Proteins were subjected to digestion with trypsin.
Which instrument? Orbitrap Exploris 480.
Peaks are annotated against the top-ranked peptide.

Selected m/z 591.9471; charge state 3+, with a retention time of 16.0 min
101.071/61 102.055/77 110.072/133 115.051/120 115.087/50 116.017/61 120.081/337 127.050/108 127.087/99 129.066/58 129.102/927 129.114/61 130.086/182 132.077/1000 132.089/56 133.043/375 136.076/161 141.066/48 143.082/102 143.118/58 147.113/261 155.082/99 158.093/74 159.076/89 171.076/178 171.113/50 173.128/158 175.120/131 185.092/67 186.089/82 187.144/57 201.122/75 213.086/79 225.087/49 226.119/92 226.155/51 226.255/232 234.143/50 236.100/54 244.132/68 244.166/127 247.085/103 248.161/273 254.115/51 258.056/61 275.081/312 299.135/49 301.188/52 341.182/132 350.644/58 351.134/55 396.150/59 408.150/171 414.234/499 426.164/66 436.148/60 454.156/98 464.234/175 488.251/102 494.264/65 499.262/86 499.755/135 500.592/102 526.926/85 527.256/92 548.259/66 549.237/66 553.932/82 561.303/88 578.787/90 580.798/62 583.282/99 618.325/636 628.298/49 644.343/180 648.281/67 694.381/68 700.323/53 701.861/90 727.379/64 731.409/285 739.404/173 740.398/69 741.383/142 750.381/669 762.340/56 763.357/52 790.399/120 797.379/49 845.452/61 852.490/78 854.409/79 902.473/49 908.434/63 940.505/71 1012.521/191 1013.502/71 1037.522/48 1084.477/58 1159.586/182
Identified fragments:
- imm(E), 102.055
- imm(F), 120.081
- y_1-H2O, 129.102
- y_1-NH3, 130.086
- imm(C(cam)), 133.043
- y_1, 147.113
- a_2, 247.085
- y_2, 248.161
- b_2-NH3, 258.056
- b_2, 275.081
- int. PDK, 341.182
- y_4, 464.234
- int. PDKF, 488.251
- y_12^3, 500.592
- y_13^3, 553.932
- y_10^2, 644.343
- int. PDKFC[+57.0215], 648.281
- y_11^2, 701.861
- y_6, 739.404
- y_12-H2O^2, 741.383
- y_12^2, 750.381
- y_7, 852.490
- y_8, 1012.521
- y_9, 1159.586
Sequence: NC[+57.0215]PDKFC[+57.0215]LFKSETK
Probability correct: 99%
Close rivals: -
Chemical formula: C77H120N20O24S2 | Calculated mass: 1772.8226 Da | Precursor mass error: -1.7 ppm | Share of listed intensity explained: 39% | Cleavages seen: 11 of 13 | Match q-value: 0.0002 | Measured neutral mass: 1772.819 Da | Residues the ladder does not order: F9-K10, S11-E12